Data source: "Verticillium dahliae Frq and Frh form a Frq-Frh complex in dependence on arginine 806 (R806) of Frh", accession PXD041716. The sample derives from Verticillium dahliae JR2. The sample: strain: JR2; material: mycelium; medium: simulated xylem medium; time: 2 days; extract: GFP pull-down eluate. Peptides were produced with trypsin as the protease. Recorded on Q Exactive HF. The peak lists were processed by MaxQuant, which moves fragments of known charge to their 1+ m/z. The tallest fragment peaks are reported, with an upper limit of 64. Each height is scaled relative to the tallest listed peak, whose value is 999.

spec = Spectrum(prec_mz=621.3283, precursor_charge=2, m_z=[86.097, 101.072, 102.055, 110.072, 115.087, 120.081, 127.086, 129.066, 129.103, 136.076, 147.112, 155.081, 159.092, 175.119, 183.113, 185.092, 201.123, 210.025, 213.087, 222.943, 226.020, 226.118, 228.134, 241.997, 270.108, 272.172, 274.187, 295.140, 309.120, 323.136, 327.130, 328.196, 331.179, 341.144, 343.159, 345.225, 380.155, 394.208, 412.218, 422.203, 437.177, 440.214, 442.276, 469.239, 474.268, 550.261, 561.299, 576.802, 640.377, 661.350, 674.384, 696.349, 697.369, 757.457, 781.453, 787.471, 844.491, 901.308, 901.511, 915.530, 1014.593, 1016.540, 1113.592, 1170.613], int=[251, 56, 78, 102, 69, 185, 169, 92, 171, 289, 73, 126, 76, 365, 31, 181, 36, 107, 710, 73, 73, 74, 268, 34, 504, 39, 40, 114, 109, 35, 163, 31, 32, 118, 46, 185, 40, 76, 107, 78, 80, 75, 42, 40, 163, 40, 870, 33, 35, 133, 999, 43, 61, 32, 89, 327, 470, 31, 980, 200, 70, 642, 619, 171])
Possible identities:
1) AGPDGGLLSEAVR (99%)
Modifications: none; Chemical formula: C52H88N16O19; Calculated mass: 1240.6412 Da; Mass error: +0.7 ppm; Share of listed intensity explained: 78%; Cleavages seen: 12 of 12; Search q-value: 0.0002; Protein: YetA (BJF96_g7684, A0A2J8F842); Position in protein: 295-307; Taxon: Verticillium dahliae; Observed mass: 1240.642 Da; Residues whose order the peaks leave open: none
Fragment matches: imm. L/I = 86.097, a2 = 101.072, imm. E = 102.055, int(GP-CO) = 127.086, b2 = 129.066, int(GP) = 155.081, y1 = 175.119, int(LS-H2O) = 183.113, int(PD-CO) = 185.092, int(LS) = 201.123, int(PD) = 213.087, b3 = 226.118, int(GGL) = 228.134, int(GPD) = 270.108, y2 = 274.187, b4-H2O = 323.136, int(GPDG) = 327.130, y3-NH3 = 328.196, b4 = 341.144, int(DGGL) = 343.159, y3 = 345.225, b5-H2O = 380.155, b6-H2O = 437.177, int(PDGGL) = 440.214, y4 = 474.268, b7-H2O = 550.261, y5 = 561.299, y12-H2O^2 = 576.802, y6 = 674.384, y7 = 787.471, y8 = 844.491, y9 = 901.511, y10 = 1016.540, y11 = 1113.592, y12 = 1170.613